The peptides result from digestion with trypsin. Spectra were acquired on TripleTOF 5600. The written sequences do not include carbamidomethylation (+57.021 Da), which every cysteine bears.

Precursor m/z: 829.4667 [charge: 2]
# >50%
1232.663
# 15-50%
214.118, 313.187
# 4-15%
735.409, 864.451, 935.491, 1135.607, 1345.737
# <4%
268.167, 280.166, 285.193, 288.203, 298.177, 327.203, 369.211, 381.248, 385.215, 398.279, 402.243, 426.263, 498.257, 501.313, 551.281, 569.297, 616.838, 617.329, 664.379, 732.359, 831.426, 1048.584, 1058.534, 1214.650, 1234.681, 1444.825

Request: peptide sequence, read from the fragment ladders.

Since the precursor at m/z 829.4667 has charge 2+, its neutral mass is 1656.919 Da.

y series | from C-terminus | start H2O + H+ (19.018):
y2 288.203: +269.185 = possibly L/I + R (order not shown)
y3 402.243: +114.040 = N
y4 501.313: +99.070 = V
y5 664.379: +163.066 = Y
y6 735.409: +71.030 = A
y7 864.451: +129.042 = E
y8 935.491: +71.040 = A
y9 1048.584: +113.093 = L/I
y10 1135.607: +87.023 = S
y11 1232.663: +97.056 = P
y12 1345.737: +113.074 = L/I
y13 1444.825: +99.088 = V
Going from the last y ion to the whole peptide (MH+): 213.10 = possibly N + V (order not shown)

b ladder, starting at 1.007 for a proton, read from the N-terminus:
b2 214.118: +213.111 = possibly G + R, or N + V (order not shown)
b3 313.187: +99.069 = V
b4 426.263: +113.076 = L/I

These steps get as far as <213.111>VLPSLAEAYVN<269.185>, leaving the gaps open. L = Leu or Ile.

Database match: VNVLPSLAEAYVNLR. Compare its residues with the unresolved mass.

The gap of 213.111 is VN, calculated 213.111.
The gap of 269.185 is LR, calculated 269.185.
Calculated mass 1656.920 Da; observed 1656.919 Da.

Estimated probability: 99%
Explained peaks: 288.203 -> y2 | 402.243 -> y3 | 501.313 -> y4 | 664.379 -> y5 | 735.409 -> y6 | 864.451 -> y7 | 935.491 -> y8 | 1048.584 -> y9 | 1135.607 -> y10 | 1232.663 -> y11 | 616.838 -> y11++ | 1345.737 -> y12 | 1444.825 -> y13 | 214.118 -> b2 | 313.187 -> b3 | 426.263 -> b4 | 385.215 -> y3-NH3 | 1214.650 -> y11-H2O | 285.193 -> a3 | 280.166 -> int. LPS-H2O | 298.177 -> int. LPS | 327.203 -> int. NVL | 369.211 -> int. PSLA | 498.257 -> int. PSLAE